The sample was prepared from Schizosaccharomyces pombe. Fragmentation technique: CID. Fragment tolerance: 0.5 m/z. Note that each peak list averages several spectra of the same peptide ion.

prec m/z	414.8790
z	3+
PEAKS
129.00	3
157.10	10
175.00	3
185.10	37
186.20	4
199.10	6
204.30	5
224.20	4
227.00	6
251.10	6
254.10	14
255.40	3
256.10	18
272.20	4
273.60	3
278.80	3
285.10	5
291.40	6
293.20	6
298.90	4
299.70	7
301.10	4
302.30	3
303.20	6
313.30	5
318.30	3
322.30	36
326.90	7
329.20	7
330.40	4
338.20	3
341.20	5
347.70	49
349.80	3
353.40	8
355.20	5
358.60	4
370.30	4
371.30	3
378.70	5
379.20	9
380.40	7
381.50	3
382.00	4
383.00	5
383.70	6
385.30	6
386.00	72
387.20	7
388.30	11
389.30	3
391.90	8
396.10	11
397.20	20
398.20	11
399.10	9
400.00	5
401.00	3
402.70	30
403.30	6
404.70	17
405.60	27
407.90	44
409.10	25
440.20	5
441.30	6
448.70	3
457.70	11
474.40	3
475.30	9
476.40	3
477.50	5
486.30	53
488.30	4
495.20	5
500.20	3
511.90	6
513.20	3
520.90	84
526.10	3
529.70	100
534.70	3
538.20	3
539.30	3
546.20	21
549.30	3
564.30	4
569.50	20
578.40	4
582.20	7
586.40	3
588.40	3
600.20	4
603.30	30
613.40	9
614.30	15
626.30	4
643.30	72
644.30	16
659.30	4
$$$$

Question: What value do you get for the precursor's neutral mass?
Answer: From (m/z − 1.00728) × 3 we get 1241.615 Da.

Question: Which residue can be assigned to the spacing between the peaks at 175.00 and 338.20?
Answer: The residue mass of tyrosine (Y) is 163.06, which matches the gap of 163.20.

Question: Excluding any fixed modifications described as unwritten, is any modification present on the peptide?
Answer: Modifications to report: none.

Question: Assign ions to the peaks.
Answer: {"y1": 175.00, "y2": 338.20, "y4": 546.20, "y5": 643.30, "y5++": 322.30, "y6++": 379.20, "y8++": 457.70, "y9++": 486.30, "y10++": 529.70, "y11+++": 386.00, "b2": 185.10, "b4": 329.20, "b7": 600.20, "b3-H2O": 254.10, "a2 or y1-H2O": 157.10, "y5 isotope": 644.30}

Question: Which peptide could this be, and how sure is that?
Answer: SPSGSAIPHAYR
Probability correct: 0.99
Also possible: none